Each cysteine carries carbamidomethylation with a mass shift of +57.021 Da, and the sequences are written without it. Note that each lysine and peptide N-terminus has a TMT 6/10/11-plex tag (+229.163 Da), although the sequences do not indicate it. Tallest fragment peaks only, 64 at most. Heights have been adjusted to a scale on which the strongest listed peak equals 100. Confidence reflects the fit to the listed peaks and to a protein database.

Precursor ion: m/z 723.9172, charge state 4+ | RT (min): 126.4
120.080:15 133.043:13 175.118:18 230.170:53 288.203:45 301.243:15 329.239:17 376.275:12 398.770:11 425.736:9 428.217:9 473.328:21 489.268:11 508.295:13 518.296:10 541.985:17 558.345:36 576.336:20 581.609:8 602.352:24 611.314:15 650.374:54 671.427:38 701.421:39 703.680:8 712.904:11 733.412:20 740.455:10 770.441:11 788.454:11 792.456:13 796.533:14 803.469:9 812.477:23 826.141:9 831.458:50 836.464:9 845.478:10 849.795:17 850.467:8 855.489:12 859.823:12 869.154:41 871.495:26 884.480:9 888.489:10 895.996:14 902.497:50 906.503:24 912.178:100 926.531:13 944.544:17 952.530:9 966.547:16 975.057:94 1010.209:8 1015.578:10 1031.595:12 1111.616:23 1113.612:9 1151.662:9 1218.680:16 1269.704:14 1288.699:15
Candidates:
- VQTLCLPLDKDKFETELR (almost certain)
Elemental formula: C121[13C]12H221N28[15N]3O37S
Monoisotopic mass: 2891.6399 Da
Share of listed intensity explained: 56%
Cleavages seen: 13 of 17
Taxon: Felis catus
Precursor neutral mass: 2891.640 Da
Order not fixed by the main ion series: L8-D9, K10-D11, K12-E14
What each peak is:
| m/z | ion |
|---|---|
| 175.118 | y1 +R |
| 288.203 | y2 +L |
| 518.296 | y4 +TE |
| 1151.662 | y7 +KFE |
| 576.336 | y7++ |
| 812.477 | y9++ +KD |
| 541.985 | y9+++ |
| 926.531 | y11++ +LD |
| 975.057 | y12++ +P |
| 650.374 | y12+++ |
| 1031.595 | y13++ +L |
| 1111.616 | y14++ +C |
| 1218.680 | y16++ +TL |
| 329.239 | b1 +V |
| 558.345 | b3 +QT |
| 671.427 | b4 +L |
| 831.458 | b5 +C |
| 944.544 | b6 +L |
| 1269.704 | b9 +PLD |
| 871.495 | b11++ +KD |
| 792.456 | b14+++ +KFE |
| 826.141 | b15+++ +T |
| 869.154 | b16+++ +E |
| 803.469 | y9-H2O++ |
| 966.547 | y12-NH3++ |
| 301.243 | a1 |
| 120.080 | immonium F |
| 133.043 | immonium C(cam) |
| 230.170 | intact tag |

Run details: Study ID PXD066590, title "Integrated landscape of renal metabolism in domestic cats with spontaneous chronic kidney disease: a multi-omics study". Sample organism: Felis catus. The sample: material: kidney medulla. Proteolysis: trypsin. Tandem mass spectra were obtained on Orbitrap Fusion Lumos.